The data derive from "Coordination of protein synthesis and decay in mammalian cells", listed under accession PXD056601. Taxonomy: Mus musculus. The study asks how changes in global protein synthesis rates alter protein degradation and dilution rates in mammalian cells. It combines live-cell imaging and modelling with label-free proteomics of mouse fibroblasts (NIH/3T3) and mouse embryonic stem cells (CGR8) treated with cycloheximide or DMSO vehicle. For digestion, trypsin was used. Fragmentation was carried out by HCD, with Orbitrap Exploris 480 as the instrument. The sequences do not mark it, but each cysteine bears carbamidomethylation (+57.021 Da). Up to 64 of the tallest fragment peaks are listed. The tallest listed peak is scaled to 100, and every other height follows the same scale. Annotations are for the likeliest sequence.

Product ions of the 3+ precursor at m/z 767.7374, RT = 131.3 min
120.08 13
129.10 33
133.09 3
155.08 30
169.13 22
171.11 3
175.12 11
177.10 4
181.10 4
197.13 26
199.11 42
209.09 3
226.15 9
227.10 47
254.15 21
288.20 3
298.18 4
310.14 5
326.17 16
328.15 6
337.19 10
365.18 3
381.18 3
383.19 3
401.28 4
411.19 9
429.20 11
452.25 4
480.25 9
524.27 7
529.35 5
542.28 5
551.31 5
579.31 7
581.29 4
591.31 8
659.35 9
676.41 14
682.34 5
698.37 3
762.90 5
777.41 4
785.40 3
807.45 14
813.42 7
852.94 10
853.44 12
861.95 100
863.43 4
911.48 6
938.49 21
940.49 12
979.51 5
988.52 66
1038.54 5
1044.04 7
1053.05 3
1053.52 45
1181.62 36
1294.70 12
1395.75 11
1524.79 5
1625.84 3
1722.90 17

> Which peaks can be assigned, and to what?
{"175.12": "y1 +R", "288.20": "y2 +L", "401.28": "y3 +L", "529.35": "y4 +Q", "676.41": "y5 +F", "807.45": "y6 +M", "938.49": "y7 +M", "1053.52": "y8 +D", "1181.62": "y9 +K", "591.31": "y9^2+", "1294.70": "y10 +I", "1395.75": "y11 +T", "698.37": "y11^2+", "1524.79": "y12 +E", "762.90": "y12^2+", "1625.84": "y13 +T", "813.42": "y13^2+", "1722.90": "y14 +P", "861.95": "y14^2+", "911.48": "y15^2+ +V", "988.52": "y17^2+ +PG", "659.35": "y17^3+", "1053.05": "y18^2+ +E", "197.13": "b2 +VP", "326.17": "b3 +E", "480.25": "b5 +PG", "579.31": "b6 +V", "777.41": "b8 +PT", "852.94": "y14-H2O^2+", "853.44": "y14-NH3^2+", "979.51": "y17-H2O^2+", "1044.04": "y18-H2O^2+", "169.13": "a2", "298.18": "a3", "452.25": "a5", "155.08": "int. PG", "171.11": "int. PT-CO", "181.10": "int. PT-H2O", "199.11": "int. PT", "209.09": "int. PE-H2O", "227.10": "int. PE", "254.15": "int. PGV", "310.14": "int. PTE-H2O", "328.15": "int. PTE", "381.18": "int. PEPG", "383.19": "int. EPGV", "429.20": "int. PTET", "542.28": "int. PTETI", "581.29": "int. PGVPTE", "120.08": "immonium F"}

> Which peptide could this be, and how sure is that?
1. VPEPGVPTETIKDMMFQLLR (99%)